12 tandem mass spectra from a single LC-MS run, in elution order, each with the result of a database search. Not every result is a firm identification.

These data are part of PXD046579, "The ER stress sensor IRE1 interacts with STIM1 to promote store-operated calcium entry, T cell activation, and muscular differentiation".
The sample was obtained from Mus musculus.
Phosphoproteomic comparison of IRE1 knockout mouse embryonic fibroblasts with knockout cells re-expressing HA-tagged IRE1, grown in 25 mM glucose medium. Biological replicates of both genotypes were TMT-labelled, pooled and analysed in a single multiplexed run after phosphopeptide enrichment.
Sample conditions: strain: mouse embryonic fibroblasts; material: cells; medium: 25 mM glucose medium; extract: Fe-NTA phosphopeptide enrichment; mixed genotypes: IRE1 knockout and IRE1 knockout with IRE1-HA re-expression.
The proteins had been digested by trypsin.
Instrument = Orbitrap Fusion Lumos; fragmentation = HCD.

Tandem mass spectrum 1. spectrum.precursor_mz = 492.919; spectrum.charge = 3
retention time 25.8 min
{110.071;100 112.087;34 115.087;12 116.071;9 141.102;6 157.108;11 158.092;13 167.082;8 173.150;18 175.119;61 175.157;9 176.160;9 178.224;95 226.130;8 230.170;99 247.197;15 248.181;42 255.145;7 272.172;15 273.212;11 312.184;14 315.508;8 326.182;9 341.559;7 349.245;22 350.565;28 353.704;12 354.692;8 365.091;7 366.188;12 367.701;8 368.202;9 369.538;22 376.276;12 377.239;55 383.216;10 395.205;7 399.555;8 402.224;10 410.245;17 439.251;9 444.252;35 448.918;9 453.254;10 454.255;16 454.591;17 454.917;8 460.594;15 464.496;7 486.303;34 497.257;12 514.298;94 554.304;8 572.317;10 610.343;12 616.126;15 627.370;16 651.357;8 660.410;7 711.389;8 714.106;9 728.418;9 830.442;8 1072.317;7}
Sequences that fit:
1) [TMT6plex]-FHHTIGGS[Phospho]RR [0.70]
2) [TMT6plex]-FHHT[Phospho]IGGSRR [0.25]
The doubt is over which residue is modified.
Measured neutral mass: 1475.735 Da
Fragment assignments, assuming the first:
m/z 110.071: H immonium
m/z 112.087: R-NH3 immonium
m/z 157.108: y1-H2O
m/z 158.092: y1-NH3
m/z 175.119: y1
m/z 230.170: cleaved tag
m/z 326.182: b3^2+
m/z 349.245: a1
m/z 367.701: b4-H2O^2+
m/z 377.239: b1
m/z 486.303: a2
m/z 514.298: b2
m/z 627.370: y6-H3PO4
m/z 651.357: b3
m/z 728.418: y7-H3PO4

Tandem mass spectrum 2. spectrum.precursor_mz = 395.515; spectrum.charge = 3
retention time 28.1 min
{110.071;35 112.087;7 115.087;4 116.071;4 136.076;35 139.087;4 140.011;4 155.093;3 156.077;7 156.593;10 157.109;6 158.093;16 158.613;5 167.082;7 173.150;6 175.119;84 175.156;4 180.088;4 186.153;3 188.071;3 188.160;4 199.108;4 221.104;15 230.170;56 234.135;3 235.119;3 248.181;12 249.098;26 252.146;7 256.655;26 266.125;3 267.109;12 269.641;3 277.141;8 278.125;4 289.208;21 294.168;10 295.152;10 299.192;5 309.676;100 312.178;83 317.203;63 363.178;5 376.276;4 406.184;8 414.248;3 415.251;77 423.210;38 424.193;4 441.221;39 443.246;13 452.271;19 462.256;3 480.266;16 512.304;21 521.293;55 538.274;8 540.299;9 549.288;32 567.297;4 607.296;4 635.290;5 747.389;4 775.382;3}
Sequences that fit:
1) [TMT6plex]-SYS[Phospho]PEHR [0.99]
Formula: C45[13C]4H75N13[15N]O18P; Calculated mass: 1183.5226 Da; Backbone bonds with an ion: 6 of 6; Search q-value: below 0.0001; Measured neutral mass: 1183.523 Da; Order not shown by the fragments: none
Fragment assignments:
m/z 110.071: H immonium
m/z 112.087: R-NH3 immonium
m/z 136.076: Y immonium
m/z 156.593: y2^2+
m/z 157.109: y1-H2O
m/z 158.093: y1-NH3
m/z 175.119: y1
m/z 230.170: cleaved tag
m/z 249.098: internal EH-H2O
m/z 267.109: internal EH
m/z 269.641: y4^2+
m/z 289.208: a1
m/z 294.168: y2-H2O
m/z 295.152: y2-NH3
m/z 312.178: y2
m/z 317.203: b1
m/z 423.210: y3-H2O
m/z 424.193: y3-NH3
m/z 441.221: y3
m/z 452.271: a2
m/z 462.256: b2-H2O
m/z 480.266: b2
m/z 538.274: y4
m/z 549.288: b3-H3PO4
m/z 607.296: y5-H3PO4
m/z 775.382: b5-H3PO4

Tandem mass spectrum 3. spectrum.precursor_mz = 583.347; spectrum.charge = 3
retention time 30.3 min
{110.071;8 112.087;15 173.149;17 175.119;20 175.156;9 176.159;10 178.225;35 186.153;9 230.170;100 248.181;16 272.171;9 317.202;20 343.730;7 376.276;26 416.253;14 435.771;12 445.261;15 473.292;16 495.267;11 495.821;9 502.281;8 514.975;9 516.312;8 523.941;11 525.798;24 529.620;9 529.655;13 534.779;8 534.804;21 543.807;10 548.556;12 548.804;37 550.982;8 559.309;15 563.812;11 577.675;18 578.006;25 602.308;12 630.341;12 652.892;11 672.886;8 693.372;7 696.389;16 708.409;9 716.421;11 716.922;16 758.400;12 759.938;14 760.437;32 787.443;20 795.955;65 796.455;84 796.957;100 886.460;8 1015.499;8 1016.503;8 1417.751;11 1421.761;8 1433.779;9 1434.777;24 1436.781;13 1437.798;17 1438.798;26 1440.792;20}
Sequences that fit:
1) [TMT6plex]-SQGQQQEK[TMT6plex]K[TMT6plex] [0.90]
Formula: C66[13C]12H133N18[15N]3O23; Calculated mass: 1747.0197 Da; Backbone bonds with an ion: 8 of 8; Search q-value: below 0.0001; Measured neutral mass: 1747.019 Da; Order not shown by the fragments: none
Fragment assignments:
m/z 230.170: cleaved tag
m/z 317.202: b1
m/z 376.276: y1
m/z 416.253: y6^3+
m/z 445.261: b2
m/z 495.821: y4^2+
m/z 502.281: b3
m/z 577.675: p-NH3^3+
m/z 578.006: p-NH3^3+ isotope
m/z 630.341: b4
m/z 716.421: y8^2+
m/z 716.922: y8^2+ isotope
m/z 758.400: b5
m/z 886.460: b6
m/z 1015.499: b7
m/z 1016.503: b7 isotope

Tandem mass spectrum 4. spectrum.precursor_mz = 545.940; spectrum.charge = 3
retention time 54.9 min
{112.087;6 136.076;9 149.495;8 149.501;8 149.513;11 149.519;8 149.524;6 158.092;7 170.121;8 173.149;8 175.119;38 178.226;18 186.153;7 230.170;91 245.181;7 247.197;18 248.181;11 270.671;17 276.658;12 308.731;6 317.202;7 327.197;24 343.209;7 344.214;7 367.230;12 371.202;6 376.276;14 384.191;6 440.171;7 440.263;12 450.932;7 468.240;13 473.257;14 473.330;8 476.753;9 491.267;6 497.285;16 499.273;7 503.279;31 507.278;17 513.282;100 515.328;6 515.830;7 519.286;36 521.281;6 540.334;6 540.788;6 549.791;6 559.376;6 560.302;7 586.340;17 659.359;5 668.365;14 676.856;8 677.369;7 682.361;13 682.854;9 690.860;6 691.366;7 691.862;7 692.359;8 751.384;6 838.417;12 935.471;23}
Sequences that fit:
1) [TMT6plex]-SS[Phospho]SLPSDRGPPAR [0.55]
2) [TMT6plex]-SSS[Phospho]LPSDRGPPAR [0.40]
3) [TMT6plex]-S[Phospho]SSLPSDRGPPAR [0.05]
The doubt is over which residue is modified.
Measured neutral mass: 1634.798 Da
Fragment assignments, assuming the first:
m/z 112.087: R-NH3 immonium
m/z 158.092: y1-NH3
m/z 175.119: y1
m/z 230.170: cleaved tag
m/z 317.202: b1
m/z 327.197: y6^2+
m/z 343.209: y3
m/z 440.263: y4
m/z 468.240: y9-NH3^2+
m/z 473.257: b3-H3PO4
m/z 476.753: y9^2+
m/z 497.285: y5
m/z 513.282: p-H3PO4^3+
m/z 521.281: b8-H3PO4^2+
m/z 549.791: b9-H3PO4^2+
m/z 586.340: b4-H3PO4
m/z 682.361: b12-H3PO4^2+
m/z 751.384: y7-NH3
m/z 838.417: y8-NH3
m/z 935.471: y9-NH3

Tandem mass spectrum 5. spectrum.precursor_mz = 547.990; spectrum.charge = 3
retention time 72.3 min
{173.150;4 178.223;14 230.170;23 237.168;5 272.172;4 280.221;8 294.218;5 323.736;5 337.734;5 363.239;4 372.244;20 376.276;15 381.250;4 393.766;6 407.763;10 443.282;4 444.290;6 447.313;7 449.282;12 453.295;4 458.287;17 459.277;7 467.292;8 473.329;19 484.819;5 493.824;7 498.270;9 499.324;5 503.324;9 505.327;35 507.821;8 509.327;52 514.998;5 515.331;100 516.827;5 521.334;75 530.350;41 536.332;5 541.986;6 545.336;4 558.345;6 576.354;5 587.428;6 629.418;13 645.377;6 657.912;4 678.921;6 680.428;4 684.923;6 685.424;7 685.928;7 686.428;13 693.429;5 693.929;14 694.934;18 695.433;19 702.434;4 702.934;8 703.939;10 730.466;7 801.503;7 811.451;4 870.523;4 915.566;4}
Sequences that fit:
1) [TMT6plex]-K[TMT6plex]SS[Phospho]ATVGPK[TMT6plex] [0.95]
Formula: C61[13C]12H128N14[15N]3O22P; Calculated mass: 1640.9471 Da; Backbone bonds with an ion: 8 of 8; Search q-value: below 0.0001; Measured neutral mass: 1640.948 Da; Order not shown by the fragments: none
Fragment assignments:
m/z 230.170: cleaved tag
m/z 237.168: y2^2+
m/z 294.218: b1^2+
m/z 337.734: b2^2+
m/z 372.244: b3-H3PO4^2+
m/z 376.276: y1
m/z 407.763: b4-H3PO4^2+
m/z 458.287: b5-H3PO4^2+
m/z 473.329: y2
m/z 498.270: b5-H2O^2+
m/z 507.821: b6-H3PO4^2+
m/z 515.331: p-H3PO4^3+
m/z 530.350: y3
m/z 536.332: b7-H3PO4^2+
m/z 541.986: p-H2O^3+
m/z 587.428: b1
m/z 629.418: y4
m/z 730.466: y5
m/z 801.503: y6
m/z 870.523: y7-H3PO4
m/z 915.566: b5-H3PO4

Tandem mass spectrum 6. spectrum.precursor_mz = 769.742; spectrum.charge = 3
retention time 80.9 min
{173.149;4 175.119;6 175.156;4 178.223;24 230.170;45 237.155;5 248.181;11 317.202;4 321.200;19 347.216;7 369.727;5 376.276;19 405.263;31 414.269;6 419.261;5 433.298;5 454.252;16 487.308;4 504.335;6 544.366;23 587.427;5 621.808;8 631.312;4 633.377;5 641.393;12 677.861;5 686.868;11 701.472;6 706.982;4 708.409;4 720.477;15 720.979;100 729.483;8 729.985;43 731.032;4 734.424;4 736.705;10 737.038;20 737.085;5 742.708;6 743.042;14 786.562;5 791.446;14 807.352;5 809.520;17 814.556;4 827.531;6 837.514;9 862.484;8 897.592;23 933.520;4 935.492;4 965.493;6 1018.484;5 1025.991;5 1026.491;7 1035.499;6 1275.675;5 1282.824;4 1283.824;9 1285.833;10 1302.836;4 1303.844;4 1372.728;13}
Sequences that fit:
1) [TMT6plex]-SRVS[Phospho]PVPPSGTAAGTEQK[TMT6plex] [0.98]
Formula: C90[13C]8H166N25[15N]2O34P; Calculated mass: 2306.2037 Da; Backbone bonds with an ion: 11 of 17; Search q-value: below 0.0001; Measured neutral mass: 2306.204 Da; Order not shown by the fragments: V3-V6, P8-T11
Fragment assignments:
m/z 230.170: cleaved tag
m/z 237.155: b2^2+
m/z 317.202: b1
m/z 321.200: b4-H3PO4^2+
m/z 369.727: b5-H3PO4^2+
m/z 376.276: y1
m/z 419.261: b6-H3PO4^2+
m/z 487.308: y2-NH3
m/z 504.335: y2
m/z 633.377: y3
m/z 641.393: b4-H3PO4
m/z 677.861: y12-H2O^2+
m/z 686.868: y12^2+
m/z 734.424: y4
m/z 737.085: p-H3PO4^3+
m/z 791.446: y5
m/z 837.514: b6-H3PO4
m/z 862.484: y6
m/z 933.520: y7
m/z 935.492: b6
m/z 1275.675: y11
m/z 1372.728: y12

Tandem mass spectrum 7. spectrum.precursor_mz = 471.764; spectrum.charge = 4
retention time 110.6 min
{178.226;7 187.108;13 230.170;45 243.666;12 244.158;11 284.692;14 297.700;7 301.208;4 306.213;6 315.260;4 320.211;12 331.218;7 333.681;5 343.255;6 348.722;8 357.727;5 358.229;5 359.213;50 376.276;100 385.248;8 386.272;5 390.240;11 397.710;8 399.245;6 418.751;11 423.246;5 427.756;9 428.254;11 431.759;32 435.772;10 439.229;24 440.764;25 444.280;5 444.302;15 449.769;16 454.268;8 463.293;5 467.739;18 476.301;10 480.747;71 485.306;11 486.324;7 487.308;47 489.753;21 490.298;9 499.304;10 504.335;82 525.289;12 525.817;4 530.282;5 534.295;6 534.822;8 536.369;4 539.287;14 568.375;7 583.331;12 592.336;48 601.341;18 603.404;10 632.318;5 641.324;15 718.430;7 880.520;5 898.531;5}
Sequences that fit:
1) [TMT6plex]-RLS[Phospho]AGTTVADVQK[TMT6plex] [0.99]
Formula: C72[13C]8H141N20[15N]2O27P; Calculated mass: 1883.0283 Da; Backbone bonds with an ion: 7 of 12; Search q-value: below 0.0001; Measured neutral mass: 1883.027 Da; Order not shown by the fragments: L2-S3, A4-G5, T6-A9
Fragment assignments:
m/z 230.170: cleaved tag
m/z 244.158: y2-NH3^2+
m/z 284.692: b3-H3PO4^2+
m/z 320.211: b4-H3PO4^2+
m/z 333.681: b3^2+
m/z 348.722: b5-H3PO4^2+
m/z 376.276: y1
m/z 386.272: b1
m/z 397.710: b5^2+
m/z 399.245: b6-H3PO4^2+
m/z 439.229: b6-H2O^2+
m/z 449.769: b7-H3PO4^2+
m/z 486.324: y2-H2O
m/z 487.308: y2-NH3
m/z 489.753: b7-H2O^2+
m/z 499.304: b8-H3PO4^2+
m/z 504.335: y2
m/z 534.822: b9-H3PO4^2+
m/z 539.287: b8-H2O^2+
m/z 568.375: b3-H3PO4
m/z 592.336: b10-H3PO4^2+
m/z 601.341: y10-NH3^2+
m/z 603.404: y3
m/z 632.318: b10-H2O^2+
m/z 641.324: b10^2+
m/z 718.430: y4
m/z 898.531: b7-H3PO4

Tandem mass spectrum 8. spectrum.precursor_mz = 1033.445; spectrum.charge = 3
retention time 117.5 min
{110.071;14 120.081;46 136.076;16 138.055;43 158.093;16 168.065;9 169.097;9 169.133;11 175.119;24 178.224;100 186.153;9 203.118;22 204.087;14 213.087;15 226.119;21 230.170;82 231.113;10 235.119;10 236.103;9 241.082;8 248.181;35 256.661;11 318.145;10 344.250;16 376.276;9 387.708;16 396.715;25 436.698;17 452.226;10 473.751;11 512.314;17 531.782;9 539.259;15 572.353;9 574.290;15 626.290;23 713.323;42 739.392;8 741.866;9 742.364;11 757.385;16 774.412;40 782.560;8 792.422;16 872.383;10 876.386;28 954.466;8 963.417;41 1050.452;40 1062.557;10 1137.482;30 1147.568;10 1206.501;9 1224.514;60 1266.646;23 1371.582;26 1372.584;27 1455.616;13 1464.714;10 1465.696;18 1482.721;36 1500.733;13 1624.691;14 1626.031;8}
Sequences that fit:
1) [TMT6plex]-RGS[Phospho]FDATGSGFSM[Oxidation]TFSSSSYSSSGYGR [0.90]
Formula: C125[13C]4H190N34[15N]O50PS; Calculated mass: 3097.2964 Da; Backbone bonds with an ion: 12 of 26; Measured neutral mass: 3097.313 Da; Order not shown by the fragments: R1-D5, A6-T14, G24-G26
Fragment assignments:
m/z 120.081: F immonium
m/z 136.076: Y immonium
m/z 158.093: y1-NH3
m/z 175.119: y1
m/z 230.170: cleaved tag
m/z 256.661: b3-H3PO4^2+
m/z 387.708: b5-H3PO4^2+
m/z 436.698: b5^2+
m/z 452.226: y4
m/z 473.751: b7-H3PO4^2+
m/z 512.314: b3-H3PO4
m/z 539.259: y5
m/z 574.290: b10-H3PO4^2+
m/z 626.290: y6
m/z 713.323: y7
m/z 774.412: b5-H3PO4
m/z 872.383: b5
m/z 876.386: y8
m/z 963.417: y9
m/z 1050.452: y10
m/z 1137.482: y11
m/z 1147.568: b10-H3PO4
m/z 1206.501: y12-H2O
m/z 1224.514: y12
m/z 1371.582: y13
m/z 1372.584: y13 isotope
m/z 1455.616: y14-NH3

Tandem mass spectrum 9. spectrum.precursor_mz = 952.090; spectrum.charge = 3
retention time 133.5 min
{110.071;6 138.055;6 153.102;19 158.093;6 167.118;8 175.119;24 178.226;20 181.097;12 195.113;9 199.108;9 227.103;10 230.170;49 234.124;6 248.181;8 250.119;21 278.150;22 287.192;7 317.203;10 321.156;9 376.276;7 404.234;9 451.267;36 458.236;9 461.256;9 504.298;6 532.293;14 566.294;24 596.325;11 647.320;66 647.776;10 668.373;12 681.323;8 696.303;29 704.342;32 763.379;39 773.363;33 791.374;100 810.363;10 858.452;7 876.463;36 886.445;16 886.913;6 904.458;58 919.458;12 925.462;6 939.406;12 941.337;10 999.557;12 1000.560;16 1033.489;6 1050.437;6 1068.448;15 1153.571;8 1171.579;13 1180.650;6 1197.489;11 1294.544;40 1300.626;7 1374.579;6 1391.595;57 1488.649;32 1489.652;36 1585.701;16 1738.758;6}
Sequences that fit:
1) [TMT6plex]-SSGADGSLPST[Phospho]PPPPEEEEDDLYR [0.60]
2) [TMT6plex]-SSGADGSLPS[Phospho]TPPPPEEEEDDLYR [0.35]
The doubt is over which residue is modified.
Measured neutral mass: 2853.248 Da
Fragment assignments, assuming the first:
m/z 158.093: y1-NH3
m/z 167.118: internal PP-CO
m/z 175.119: y1
m/z 195.113: internal PP
m/z 199.108: internal PE-CO
m/z 227.103: internal PE
m/z 230.170: cleaved tag
m/z 317.203: b1
m/z 321.156: y2-NH3
m/z 404.234: b2
m/z 451.267: y3
m/z 461.256: b3
m/z 504.298: a4
m/z 532.293: b4
m/z 566.294: y4
m/z 647.320: b5
m/z 647.776: y10^2+
m/z 681.323: y5
m/z 696.303: y11^2+
m/z 704.342: b6
m/z 763.379: a7
m/z 773.363: b7-H2O
m/z 791.374: b7
m/z 810.363: y6
m/z 876.463: a8
m/z 886.445: b8-H2O
m/z 904.458: b8
m/z 939.406: y7
m/z 1050.437: y8-H2O
m/z 1068.448: y8
m/z 1171.579: b11-H3PO4
m/z 1197.489: y9
m/z 1294.544: y10
m/z 1374.579: y11-NH3
m/z 1391.595: y11
m/z 1488.649: y12
m/z 1489.652: y12 isotope
m/z 1585.701: y13

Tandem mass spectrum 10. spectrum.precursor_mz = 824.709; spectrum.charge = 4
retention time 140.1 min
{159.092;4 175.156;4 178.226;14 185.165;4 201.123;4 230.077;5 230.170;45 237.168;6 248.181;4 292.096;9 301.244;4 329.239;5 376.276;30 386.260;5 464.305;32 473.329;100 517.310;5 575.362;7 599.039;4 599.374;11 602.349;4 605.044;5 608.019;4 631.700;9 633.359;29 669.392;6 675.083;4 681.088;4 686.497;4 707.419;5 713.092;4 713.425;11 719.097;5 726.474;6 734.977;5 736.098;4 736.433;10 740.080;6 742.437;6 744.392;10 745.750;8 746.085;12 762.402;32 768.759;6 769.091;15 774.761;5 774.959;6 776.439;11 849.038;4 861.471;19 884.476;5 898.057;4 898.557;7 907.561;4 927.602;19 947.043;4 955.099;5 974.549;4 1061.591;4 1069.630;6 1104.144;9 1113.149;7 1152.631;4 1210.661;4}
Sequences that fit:
1) [TMT6plex]-VK[TMT6plex]ATS[Phospho]PK[TMT6plex]SPSAALNDSLVEC[Carbamidomethyl]PK[TMT6plex] [0.70]
2) [TMT6plex]-VK[TMT6plex]AT[Phospho]SPK[TMT6plex]SPSAALNDSLVEC[Carbamidomethyl]PK[TMT6plex] [0.15]
3) [TMT6plex]-VK[TMT6plex]ATSPK[TMT6plex]S[Phospho]PSAALNDSLVEC[Carbamidomethyl]PK[TMT6plex] [0.10]
The doubt is over which residue is modified.
Measured neutral mass: 3294.807 Da
Fragment assignments, assuming the first:
m/z 201.123: internal SL
m/z 230.077: internal ND
m/z 230.170: cleaved tag
m/z 237.168: y2^2+
m/z 301.244: a1
m/z 329.239: b1
m/z 376.276: y1
m/z 464.305: b5-H3PO4^2+
m/z 473.329: y2
m/z 608.019: b11^3+
m/z 631.700: b12^3+
m/z 633.359: y3
m/z 669.392: b13^3+
m/z 686.497: b2
m/z 734.977: b8-H3PO4^2+
m/z 744.392: y4-H2O
m/z 745.750: b15^3+
m/z 746.085: b15^3+ isotope
m/z 762.402: y4
m/z 774.761: b16^3+
m/z 774.959: b8-H2O^2+
m/z 861.471: y5
m/z 898.057: b12-H3PO4^2+
m/z 898.557: b12-H3PO4^2+ isotope
m/z 927.602: b5-H3PO4
m/z 947.043: b12^2+
m/z 974.549: y6
m/z 1061.591: y7
m/z 1152.631: b16-H2O^2+

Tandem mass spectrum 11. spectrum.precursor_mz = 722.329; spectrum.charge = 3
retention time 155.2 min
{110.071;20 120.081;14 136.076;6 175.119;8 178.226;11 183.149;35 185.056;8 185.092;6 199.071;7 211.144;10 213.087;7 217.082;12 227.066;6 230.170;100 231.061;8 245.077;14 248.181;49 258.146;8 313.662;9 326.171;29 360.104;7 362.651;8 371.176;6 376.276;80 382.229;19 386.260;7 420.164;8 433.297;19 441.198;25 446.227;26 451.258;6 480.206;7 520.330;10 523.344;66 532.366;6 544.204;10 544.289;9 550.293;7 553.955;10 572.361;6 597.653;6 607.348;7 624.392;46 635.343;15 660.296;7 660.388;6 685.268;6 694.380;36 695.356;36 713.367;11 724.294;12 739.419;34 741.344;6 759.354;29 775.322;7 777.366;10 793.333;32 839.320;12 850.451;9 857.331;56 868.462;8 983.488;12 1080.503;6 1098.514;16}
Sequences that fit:
1) [TMT6plex]-M[Oxidation]S[Phospho]PTDPLDDEDTFK[TMT6plex] [0.99]
Formula: C84[13C]8H144N17[15N]2O36PS; Calculated mass: 2163.9689 Da; Backbone bonds with an ion: 9 of 13; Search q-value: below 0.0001; Measured neutral mass: 2163.965 Da; Order not shown by the fragments: M1-S2, P3-D5, P6-L7
Fragment assignments:
m/z 120.081: F immonium
m/z 230.170: cleaved tag
m/z 326.171: internal DPL
m/z 360.104: internal DDE
m/z 376.276: y1
m/z 441.198: internal DPLD
m/z 446.227: b2-H3PO4
m/z 480.206: b2-CH4SO
m/z 523.344: y2
m/z 544.204: b2
m/z 624.392: y3
m/z 685.268: internal PLDDED
m/z 724.294: b4-H2O
m/z 739.419: y4
m/z 759.354: b5-H3PO4
m/z 793.333: b5-CH4SO
m/z 839.320: b5-H2O
m/z 850.451: y5-H2O
m/z 857.331: b5
m/z 868.462: y5
m/z 983.488: y6
m/z 1080.503: y7-H2O
m/z 1098.514: y7

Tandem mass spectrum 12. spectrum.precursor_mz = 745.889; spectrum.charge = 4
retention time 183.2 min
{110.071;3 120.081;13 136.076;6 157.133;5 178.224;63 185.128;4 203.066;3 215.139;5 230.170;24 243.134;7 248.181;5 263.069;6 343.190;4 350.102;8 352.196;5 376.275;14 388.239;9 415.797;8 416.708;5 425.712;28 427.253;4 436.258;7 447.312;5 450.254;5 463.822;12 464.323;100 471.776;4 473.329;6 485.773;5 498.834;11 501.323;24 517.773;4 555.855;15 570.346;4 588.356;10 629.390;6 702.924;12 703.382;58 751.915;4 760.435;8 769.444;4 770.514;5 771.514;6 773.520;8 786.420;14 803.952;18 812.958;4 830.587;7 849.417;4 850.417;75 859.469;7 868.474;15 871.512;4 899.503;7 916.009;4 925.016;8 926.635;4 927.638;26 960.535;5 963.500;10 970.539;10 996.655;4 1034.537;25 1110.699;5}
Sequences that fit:
1) [TMT6plex]-TGLSDM[Oxidation]LALESDFFNS[Phospho]PPK[TMT6plex]K[TMT6plex] [0.99]
Formula: C122[13C]12H214N26[15N]3O42PS; Calculated mass: 2979.5273 Da; Backbone bonds with an ion: 11 of 19; Measured neutral mass: 2979.527 Da; Order not shown by the fragments: T1-G2, L9-D12, F13-S16, P18-K19
Fragment assignments:
m/z 120.081: F immonium
m/z 157.133: internal LA-CO
m/z 185.128: internal LA
m/z 203.066: internal SD
m/z 215.139: internal LE-CO
m/z 230.170: cleaved tag
m/z 243.134: internal LE
m/z 263.069: internal DM[Oxidation]
m/z 350.102: internal SDM[Oxidation]
m/z 376.275: y1
m/z 388.239: b2
m/z 415.797: y3^2+
m/z 427.253: internal LALE
m/z 464.323: y4^2+
m/z 473.329: a3
m/z 498.834: y5-H3PO4^2+
m/z 501.323: b3
m/z 555.855: y6-H3PO4^2+
m/z 570.346: b4-H2O
m/z 588.356: b4
m/z 629.390: y7-H3PO4^2+
m/z 702.924: y8-H3PO4^2+
m/z 703.382: b5
m/z 751.915: y8^2+
m/z 760.435: y9-H3PO4^2+
m/z 786.420: b6-CH4SO
m/z 803.952: y10-H3PO4^2+
m/z 830.587: y3
m/z 850.417: b6
m/z 868.474: y11-H3PO4^2+
m/z 899.503: b7-CH4SO
m/z 925.016: y12-H3PO4^2+
m/z 927.638: y4
m/z 960.535: y13-H3PO4^2+
m/z 963.500: b7
m/z 970.539: b8-CH4SO
m/z 996.655: y5-H3PO4
m/z 1034.537: b8
m/z 1110.699: y6-H3PO4